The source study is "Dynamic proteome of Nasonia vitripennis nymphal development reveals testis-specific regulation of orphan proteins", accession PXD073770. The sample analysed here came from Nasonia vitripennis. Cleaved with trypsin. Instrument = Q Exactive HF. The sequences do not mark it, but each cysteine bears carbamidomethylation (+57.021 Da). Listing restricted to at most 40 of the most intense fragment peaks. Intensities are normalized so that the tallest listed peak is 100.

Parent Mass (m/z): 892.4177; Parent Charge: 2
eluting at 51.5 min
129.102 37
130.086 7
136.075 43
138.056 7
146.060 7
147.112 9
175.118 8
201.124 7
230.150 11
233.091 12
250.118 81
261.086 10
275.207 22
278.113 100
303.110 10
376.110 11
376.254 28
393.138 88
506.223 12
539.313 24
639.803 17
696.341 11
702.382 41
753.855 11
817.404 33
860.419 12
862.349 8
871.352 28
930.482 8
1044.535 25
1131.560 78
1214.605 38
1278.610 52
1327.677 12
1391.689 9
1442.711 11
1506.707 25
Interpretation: NYDIM(ox)SNIDYYTKK, probability 99%
Formula: C79H118N18O27S
Calculated monoisotopic mass: 1782.8135 Da
Bonds covered: 12 of 13
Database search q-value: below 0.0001
Protein match: Uncharacterized protein (A0A7M7TCF4)
Position in protein: 71-84
Taxon: Nasonia vitripennis
Neutral mass: 1782.821 Da
Residues the ladder does not order: N1-Y2
Ions assigned:
129.102 37 y1-18
130.086 7 y1-17
136.075 43 imm(Y)
138.056 7 ?
146.060 7 ?
147.112 9 y1
175.118 8 ?
201.124 7 ?
230.150 11 int(TK)
233.091 12 ?
250.118 81 a2
261.086 10 b2-17
275.207 22 y2
278.113 100 b2
303.110 10 ?
376.110 11 b3-17
376.254 28 y3
393.138 88 b3
506.223 12 b4
539.313 24 y4
639.803 17 y10(2+)
696.341 11 y11(2+)
702.382 41 y5
753.855 11 y12(2+)
817.404 33 y6
860.419 12 ?
862.349 8 ?
871.352 28 ?
930.482 8 y7
1044.535 25 y8
1131.560 78 y9
1214.605 38 y10-64
1278.610 52 y10
1327.677 12 y11-64
1391.689 9 y11
1442.711 11 y12-64
1506.707 25 y12